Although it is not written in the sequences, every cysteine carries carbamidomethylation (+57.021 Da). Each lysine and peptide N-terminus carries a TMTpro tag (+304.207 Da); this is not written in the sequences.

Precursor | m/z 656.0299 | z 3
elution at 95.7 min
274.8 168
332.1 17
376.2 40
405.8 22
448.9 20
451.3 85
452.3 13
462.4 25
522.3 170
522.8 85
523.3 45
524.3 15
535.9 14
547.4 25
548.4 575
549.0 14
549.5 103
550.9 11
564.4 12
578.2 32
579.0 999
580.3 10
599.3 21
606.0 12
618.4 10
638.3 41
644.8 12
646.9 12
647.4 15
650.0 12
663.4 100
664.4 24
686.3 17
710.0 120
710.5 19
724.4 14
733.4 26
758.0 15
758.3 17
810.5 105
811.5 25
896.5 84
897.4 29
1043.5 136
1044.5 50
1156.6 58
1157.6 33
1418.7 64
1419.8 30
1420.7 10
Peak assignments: 451.3 [y1 +K], 548.4 [y2 +P], 274.8 [y2^2+], 663.4 [y3 +D], 810.5 [y4 +F], 405.8 [y4^2+], 462.4 [y5^2+ +L], 547.4 [b2 +EL], 733.4 [b4 +GE], 896.5 [b5 +Y], 1043.5 [b6 +F], 522.3 [b6^2+], 1156.6 [b7 +L], 579.0 [b7^2+], 1418.7 [b9 +FD], 710.0 [b9^2+], 452.3 [y1 iso1], 664.4 [y3 iso1], 811.5 [y4 iso1], 897.4 [b5 iso1], 1044.5 [b6 iso1], 1157.6 [b7 iso1]
Candidates:
1. ELGEYFLFDPK (0.99)
Mods: only the fixed ones
Formula: C82[13C]14H142N14[15N]4O25
Error: -3.3 ppm
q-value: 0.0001
Neutral mass: 1965.068 Da

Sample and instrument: Organism: Homo sapiens. Sample details: material: cultured cells; mixed conditions: mesothelioma patient-derived cell lines 7T, 8T, 13T and healthy primary control cells. Proteolysis was carried out with trypsin. Fragment spectra were generated by CID and measured on Orbitrap Fusion Lumos. Expect fragment mass errors of up to 0.5 m/z.